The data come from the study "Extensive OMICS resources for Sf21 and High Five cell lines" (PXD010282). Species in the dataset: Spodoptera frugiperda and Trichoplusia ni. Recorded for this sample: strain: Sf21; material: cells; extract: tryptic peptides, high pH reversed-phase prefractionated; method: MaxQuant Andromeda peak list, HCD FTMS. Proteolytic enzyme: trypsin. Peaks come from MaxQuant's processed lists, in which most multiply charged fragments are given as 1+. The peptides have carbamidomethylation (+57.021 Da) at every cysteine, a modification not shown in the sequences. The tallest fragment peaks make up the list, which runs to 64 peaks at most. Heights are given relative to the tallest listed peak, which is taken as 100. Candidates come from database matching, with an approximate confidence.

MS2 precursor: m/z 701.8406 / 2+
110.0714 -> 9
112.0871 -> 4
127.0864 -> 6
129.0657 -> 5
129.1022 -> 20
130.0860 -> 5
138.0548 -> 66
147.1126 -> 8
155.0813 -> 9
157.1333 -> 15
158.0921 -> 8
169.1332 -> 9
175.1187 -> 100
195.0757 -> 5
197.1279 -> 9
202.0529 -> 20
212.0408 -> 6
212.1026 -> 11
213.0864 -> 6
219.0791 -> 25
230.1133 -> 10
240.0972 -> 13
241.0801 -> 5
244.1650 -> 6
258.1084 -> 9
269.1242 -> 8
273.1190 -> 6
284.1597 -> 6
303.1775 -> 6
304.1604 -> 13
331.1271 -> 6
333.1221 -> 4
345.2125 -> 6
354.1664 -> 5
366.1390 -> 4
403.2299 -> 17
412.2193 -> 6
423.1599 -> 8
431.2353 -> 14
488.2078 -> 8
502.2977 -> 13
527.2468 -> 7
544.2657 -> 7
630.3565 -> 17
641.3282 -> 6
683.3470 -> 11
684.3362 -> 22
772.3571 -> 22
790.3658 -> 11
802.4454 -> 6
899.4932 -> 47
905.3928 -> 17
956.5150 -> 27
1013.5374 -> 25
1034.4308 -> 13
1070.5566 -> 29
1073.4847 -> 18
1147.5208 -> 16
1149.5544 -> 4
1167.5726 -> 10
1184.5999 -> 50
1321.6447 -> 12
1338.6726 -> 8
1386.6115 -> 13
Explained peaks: 175.1187 y1 +R, 304.1604 y2 +E, 403.2299 y3 +V, 502.2977 y4 +V, 630.3565 y5 +Q, 802.4454 y7 +TA, 899.4932 y8 +P, 956.5150 y9 +G, 1013.5374 y10 +G, 1070.5566 y11 +G, 1184.5999 y12 +N, 219.0791 b2 +AM[Oxidation], 333.1221 b3 +N, 158.0921 y1-NH3, 1167.5726 y12-NH3, 155.0813 b2-CH4SO, 269.1242 b3-CH4SO, 212.1026 int. GGP, 112.0871 Imm-R-NH3
Proposed peptide: AM[Oxidation]NGGGPTAQVVER
Certainty: near certain
Molecular formula: C56H95N19O21S | Monoisotopic mass: 1401.6671 Da | Explained intensity: 46% | Neutral mass: 1401.667 Da | Peptide ends: one end was not made by the enzyme | Order not shown by the fragments: A1-M2, T8-A9